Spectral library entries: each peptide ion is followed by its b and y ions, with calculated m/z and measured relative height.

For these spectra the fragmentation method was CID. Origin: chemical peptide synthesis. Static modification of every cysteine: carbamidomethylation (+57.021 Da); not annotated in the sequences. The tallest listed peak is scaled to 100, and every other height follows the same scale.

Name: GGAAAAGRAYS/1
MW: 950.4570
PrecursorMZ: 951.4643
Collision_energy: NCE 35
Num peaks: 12
328.162 10 b5
399.199 10 b6
456.220 4 b7
496.251 3 y4
553.273 7 y5
612.321 64 b8
624.310 2 y6
683.358 21 b9
695.347 10 y7
766.384 6 y8
837.421 9 y9
846.422 100 b10

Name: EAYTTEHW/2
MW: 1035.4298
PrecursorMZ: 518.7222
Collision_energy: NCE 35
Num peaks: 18
201.087 5 b2
205.097 30 y1
286.627 1 y4++
337.151 3 y5++
342.156 17 y2
364.150 6 b3
416.677 29 b7++
418.682 44 y6++
454.201 4 y7++
465.198 5 b4
471.199 38 y3
566.246 2 b5
572.246 100 y4
673.294 52 y5
695.288 1 b6
832.347 17 b7
836.357 16 y6
907.394 1 y7

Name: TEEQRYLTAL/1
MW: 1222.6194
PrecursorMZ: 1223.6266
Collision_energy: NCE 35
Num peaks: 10
488.199 1 b4
644.300 15 b5
736.435 5 y6
807.363 5 b6
864.494 100 y7
920.447 4 b7
993.536 61 y8
1021.495 5 b8
1092.532 21 b9
1122.579 5 y9